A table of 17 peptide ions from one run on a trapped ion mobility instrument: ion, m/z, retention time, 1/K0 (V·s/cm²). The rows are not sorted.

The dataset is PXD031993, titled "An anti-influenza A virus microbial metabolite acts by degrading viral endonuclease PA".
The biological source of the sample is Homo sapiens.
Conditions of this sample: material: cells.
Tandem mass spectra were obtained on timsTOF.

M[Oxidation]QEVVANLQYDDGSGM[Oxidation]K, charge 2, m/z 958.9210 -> 1/K0 1.124, RT 33.0 min
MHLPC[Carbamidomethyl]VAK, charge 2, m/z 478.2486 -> 1/K0 0.832, RT 23.9 min
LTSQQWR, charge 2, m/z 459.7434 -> 1/K0 0.789, RT 15.2 min
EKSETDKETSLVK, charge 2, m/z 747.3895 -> 1/K0 1.016, RT 8.3 min
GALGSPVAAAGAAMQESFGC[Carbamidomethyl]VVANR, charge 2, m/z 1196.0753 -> 1/K0 1.288, RT 78.5 min
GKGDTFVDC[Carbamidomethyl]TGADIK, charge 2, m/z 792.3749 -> 1/K0 1.032, RT 26.8 min
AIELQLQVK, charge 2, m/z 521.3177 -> 1/K0 0.876, RT 47.9 min
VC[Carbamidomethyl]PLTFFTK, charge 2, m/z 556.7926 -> 1/K0 0.884, RT 65.4 min
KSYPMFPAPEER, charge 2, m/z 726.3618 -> 1/K0 1.028, RT 35.2 min
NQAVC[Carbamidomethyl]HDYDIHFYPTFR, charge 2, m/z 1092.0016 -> 1/K0 1.234, RT 50.5 min
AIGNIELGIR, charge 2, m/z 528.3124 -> 1/K0 0.862, RT 50.6 min
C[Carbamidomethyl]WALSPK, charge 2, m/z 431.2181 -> 1/K0 0.826, RT 32.0 min
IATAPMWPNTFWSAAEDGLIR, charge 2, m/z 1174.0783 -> 1/K0 1.308, RT 87.9 min
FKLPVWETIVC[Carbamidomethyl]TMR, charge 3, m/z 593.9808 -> 1/K0 0.799, RT 80.5 min
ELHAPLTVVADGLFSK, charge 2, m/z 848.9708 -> 1/K0 1.131, RT 71.9 min
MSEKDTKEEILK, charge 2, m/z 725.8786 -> 1/K0 1.034, RT 12.9 min
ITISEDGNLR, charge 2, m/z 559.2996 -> 1/K0 0.904, RT 34.2 min